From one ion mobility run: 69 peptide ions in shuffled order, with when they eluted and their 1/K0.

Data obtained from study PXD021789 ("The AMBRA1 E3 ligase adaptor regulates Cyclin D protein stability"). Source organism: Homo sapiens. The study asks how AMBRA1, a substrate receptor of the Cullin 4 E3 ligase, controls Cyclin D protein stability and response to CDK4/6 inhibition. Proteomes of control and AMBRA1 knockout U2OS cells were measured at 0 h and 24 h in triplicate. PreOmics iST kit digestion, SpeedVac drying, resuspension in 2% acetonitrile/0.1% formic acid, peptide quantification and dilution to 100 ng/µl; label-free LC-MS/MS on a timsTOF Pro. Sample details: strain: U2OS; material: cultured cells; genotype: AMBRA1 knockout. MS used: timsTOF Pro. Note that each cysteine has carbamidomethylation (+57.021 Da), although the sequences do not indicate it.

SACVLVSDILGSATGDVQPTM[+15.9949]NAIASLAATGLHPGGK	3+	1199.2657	36.8	1.150
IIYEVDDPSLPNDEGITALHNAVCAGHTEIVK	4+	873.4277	26.4	1.088
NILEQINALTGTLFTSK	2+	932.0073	38.9	1.149
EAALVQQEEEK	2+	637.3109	7.3	0.944
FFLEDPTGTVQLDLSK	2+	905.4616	29.0	1.145
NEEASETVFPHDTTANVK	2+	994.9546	13.3	1.188
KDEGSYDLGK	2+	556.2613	3.4	0.867
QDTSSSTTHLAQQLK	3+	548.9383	9.9	0.881
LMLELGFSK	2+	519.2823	24.1	0.867
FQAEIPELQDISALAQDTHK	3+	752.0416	29.4	1.017
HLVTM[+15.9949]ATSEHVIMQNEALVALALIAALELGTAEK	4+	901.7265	46.8	1.160
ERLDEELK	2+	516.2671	7.5	0.875
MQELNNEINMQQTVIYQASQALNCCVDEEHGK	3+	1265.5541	30.3	1.146
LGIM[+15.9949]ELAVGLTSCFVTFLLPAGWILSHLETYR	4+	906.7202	47.1	1.140
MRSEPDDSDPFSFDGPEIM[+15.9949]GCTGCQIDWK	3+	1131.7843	25.8	1.068
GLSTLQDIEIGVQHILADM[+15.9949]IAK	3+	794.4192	39.7	0.952
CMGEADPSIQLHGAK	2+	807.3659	12.5	1.061
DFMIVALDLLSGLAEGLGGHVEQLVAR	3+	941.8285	47.2	1.041
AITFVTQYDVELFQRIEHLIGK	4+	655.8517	39.6	0.885
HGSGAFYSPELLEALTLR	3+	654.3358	30.9	0.941
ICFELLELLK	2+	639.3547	35.8	0.957
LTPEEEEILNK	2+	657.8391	16.1	0.959
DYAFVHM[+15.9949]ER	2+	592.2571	10.9	0.906
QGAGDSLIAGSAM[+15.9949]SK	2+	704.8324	10.0	0.986
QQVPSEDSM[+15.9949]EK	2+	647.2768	2.0	0.923
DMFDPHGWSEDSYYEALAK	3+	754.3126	26.3	0.914
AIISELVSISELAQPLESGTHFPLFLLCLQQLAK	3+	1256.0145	46.9	1.238
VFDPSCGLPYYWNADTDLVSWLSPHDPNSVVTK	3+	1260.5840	37.7	1.149
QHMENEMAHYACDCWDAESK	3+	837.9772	16.6	0.939
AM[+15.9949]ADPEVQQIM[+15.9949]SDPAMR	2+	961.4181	15.7	1.130
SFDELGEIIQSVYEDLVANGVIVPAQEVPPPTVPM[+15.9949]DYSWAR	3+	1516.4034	47.1	1.255
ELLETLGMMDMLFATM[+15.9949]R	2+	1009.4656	39.8	1.184
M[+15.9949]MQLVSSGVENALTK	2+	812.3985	20.8	1.065
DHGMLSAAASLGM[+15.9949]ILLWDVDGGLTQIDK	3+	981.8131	45.5	1.052
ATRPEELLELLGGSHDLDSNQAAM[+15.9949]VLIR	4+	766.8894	31.6	1.043
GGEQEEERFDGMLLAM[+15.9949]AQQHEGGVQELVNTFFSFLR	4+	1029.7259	45.1	1.011
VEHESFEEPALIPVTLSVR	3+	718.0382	27.1	0.926
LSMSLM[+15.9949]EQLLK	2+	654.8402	21.3	0.980
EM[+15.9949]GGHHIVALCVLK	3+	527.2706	15.6	0.892
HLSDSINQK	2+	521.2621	0.7	0.863
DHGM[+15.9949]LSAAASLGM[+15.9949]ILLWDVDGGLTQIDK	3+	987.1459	41.5	1.051
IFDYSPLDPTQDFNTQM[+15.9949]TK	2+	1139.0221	24.9	1.241
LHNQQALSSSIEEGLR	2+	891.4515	16.0	1.118
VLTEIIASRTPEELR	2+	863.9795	20.3	1.158
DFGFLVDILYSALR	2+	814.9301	47.1	1.071
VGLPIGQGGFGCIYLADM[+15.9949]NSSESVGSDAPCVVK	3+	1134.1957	30.3	1.134
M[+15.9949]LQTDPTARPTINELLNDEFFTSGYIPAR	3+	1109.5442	32.6	1.094
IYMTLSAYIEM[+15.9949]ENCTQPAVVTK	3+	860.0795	32.5	0.974
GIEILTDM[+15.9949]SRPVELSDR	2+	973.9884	20.6	1.200
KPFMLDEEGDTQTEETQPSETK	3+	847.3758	14.8	0.957
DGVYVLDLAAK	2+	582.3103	23.1	0.910
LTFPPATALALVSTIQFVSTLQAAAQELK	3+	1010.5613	47.2	1.225
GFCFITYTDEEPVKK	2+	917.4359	21.2	1.160
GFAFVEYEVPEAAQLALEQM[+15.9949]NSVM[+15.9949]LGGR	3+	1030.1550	35.1	1.213
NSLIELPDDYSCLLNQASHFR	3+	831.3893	32.3	1.056
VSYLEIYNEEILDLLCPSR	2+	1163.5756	39.8	1.224
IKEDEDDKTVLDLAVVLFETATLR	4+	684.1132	43.6	0.951
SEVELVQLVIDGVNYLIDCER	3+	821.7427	47.1	1.030
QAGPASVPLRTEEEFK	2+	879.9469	16.2	1.120
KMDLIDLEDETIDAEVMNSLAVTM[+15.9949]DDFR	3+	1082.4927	38.5	1.105
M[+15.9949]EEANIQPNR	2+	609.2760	5.0	0.894
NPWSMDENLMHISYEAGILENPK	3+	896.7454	30.8	1.118
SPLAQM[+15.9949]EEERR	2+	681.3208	4.3	0.975
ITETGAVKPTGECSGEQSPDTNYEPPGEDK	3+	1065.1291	13.0	1.026
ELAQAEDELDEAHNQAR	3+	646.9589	13.0	0.914
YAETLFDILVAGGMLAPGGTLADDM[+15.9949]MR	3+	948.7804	42.2	1.034
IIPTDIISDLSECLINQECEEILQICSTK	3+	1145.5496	43.9	1.158
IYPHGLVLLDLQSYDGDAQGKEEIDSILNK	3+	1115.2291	31.2	1.136
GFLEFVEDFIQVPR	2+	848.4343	41.9	1.157